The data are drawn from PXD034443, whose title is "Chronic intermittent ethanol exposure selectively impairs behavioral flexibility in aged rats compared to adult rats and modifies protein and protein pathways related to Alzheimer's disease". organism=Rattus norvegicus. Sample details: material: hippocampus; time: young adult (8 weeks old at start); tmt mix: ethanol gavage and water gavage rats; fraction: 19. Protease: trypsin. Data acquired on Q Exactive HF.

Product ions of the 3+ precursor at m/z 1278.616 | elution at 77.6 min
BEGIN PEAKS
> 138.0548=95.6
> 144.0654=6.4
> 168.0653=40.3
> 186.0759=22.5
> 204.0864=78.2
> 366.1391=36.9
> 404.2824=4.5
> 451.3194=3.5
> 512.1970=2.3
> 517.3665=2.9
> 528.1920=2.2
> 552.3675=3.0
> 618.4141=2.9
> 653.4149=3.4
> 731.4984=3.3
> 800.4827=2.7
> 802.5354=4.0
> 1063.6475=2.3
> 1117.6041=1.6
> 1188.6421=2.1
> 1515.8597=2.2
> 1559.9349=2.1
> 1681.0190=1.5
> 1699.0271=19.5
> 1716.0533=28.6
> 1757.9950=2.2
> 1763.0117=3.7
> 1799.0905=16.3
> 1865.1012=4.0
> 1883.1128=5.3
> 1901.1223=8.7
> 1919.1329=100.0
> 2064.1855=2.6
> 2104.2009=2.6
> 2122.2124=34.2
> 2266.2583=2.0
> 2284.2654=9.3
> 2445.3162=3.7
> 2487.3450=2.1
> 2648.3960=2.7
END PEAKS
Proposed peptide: [+304.2071]-VLTLANFTTK[+304.2071] plus an N-glycan near 2118 Da; its composition is open
P(correct): 0.90
Alternative assignments: none close
Precursor neutral mass: 3832.826 Da
Explained peaks:
* 451.3194 = y1
* 552.3675 = y2
* 653.4149 = y3
* 800.4827 = y4
* 404.2824 = b1
* 517.3665 = b2
* 618.4141 = b3
* 731.4984 = b4
* 802.5354 = b5
* 1063.6475 = b7
* 138.0548 = HexNAc fragment oxonium
* 144.0654 = HexNAc fragment oxonium
* 168.0653 = HexNAc-2H2O oxonium
* 186.0759 = HexNAc-H2O oxonium
* 204.0864 = HexNAc oxonium
* 366.1391 = HexHexNAc oxonium
* 512.1970 = HexHexNAcFuc oxonium
* 528.1920 = Hex2HexNAc oxonium
* 1716.0533 = Y0
* 1919.1329 = Y1
* 2122.2124 = Y2
* 2284.2654 = Y3